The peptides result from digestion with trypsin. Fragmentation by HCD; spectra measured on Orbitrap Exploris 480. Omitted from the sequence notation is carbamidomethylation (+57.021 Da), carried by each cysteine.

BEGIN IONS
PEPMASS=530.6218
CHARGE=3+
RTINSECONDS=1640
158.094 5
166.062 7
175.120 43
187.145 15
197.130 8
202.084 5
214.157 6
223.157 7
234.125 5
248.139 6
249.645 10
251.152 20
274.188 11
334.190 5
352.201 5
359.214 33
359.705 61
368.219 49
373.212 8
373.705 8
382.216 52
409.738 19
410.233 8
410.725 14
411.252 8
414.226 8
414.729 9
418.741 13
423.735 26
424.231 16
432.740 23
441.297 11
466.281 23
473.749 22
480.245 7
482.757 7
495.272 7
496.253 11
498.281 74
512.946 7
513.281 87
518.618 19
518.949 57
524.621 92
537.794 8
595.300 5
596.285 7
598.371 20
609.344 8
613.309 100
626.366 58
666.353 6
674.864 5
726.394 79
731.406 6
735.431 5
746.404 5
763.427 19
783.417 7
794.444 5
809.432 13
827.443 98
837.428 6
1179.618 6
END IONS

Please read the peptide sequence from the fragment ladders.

The precursor is at m/z 530.6218, its charge is 3+, and its neutral mass is 1588.844 Da.

y series, read from the C-terminus, starting from water plus a proton (19.018):
y1 175.120: +156.102 = R
y2 274.188: +99.068 = V
y3 411.252: +137.064 = H
y4 498.281: +87.029 = S
y5 613.309: +115.028 = D
y6 726.394: +113.085 = L/I
y7 827.443: +101.049 = T
Delta (MH+ - last y): 762.41 = an unread stretch

Reading from the N-terminal end, the b series starts at a proton (1.007):
b(n) 513.281: +512.274 = an unread stretch
b(n) 626.366: +113.085 = L/I
b(n) 763.427: +137.061 = H
b(n) 1179.618: +416.191 = an unread stretch
Remaining mass between the last b ion and MH+ - H2O: 392.22 = an unread stretch

These singly charged ions give only part of the sequence: (512.274 Da)LHTLDSHVR. L stands for leucine or isoleucine, which have the same mass.

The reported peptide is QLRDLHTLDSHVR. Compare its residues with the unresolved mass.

QLRD accounts for the 512.274 gap (calc. 512.271).
Whole peptide: calculated 1588.843 Da, measured 1588.844.

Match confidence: 99%
Fragment matches:
y1-NH3 158.094
y1 175.120
a2 214.157
int(LH-CO) 223.157
b4-H2O²⁺ 248.139
y4²⁺ 249.645
int(LH) 251.152
y2 274.188
int(LHT-H2O) 334.190
int(LHT) 352.201
b6-H2O²⁺ 373.212
b6-NH3²⁺ 373.705
b6²⁺ 382.216
y3 411.252
y7²⁺ 414.226
b7-H2O²⁺ 423.735
b7-NH3²⁺ 424.231
b7²⁺ 432.740
y8-H2O²⁺ 473.749
y8²⁺ 482.757
b4-H2O 495.272
b4-NH3 496.253
y4 498.281
b4 513.281
parent-H2O³⁺ 524.621
b9-H2O²⁺ 537.794
y5-H2O 595.300
y5-NH3 596.285
a5 598.371
b5-NH3 609.344
y5 613.309
b5 626.366
y11-NH3²⁺ 666.353
y11²⁺ 674.864
y6 726.394
y12²⁺ 731.406
a6 735.431
b6-NH3 746.404
b6 763.427
y7-H2O 809.432
y7 827.443
b10 1179.618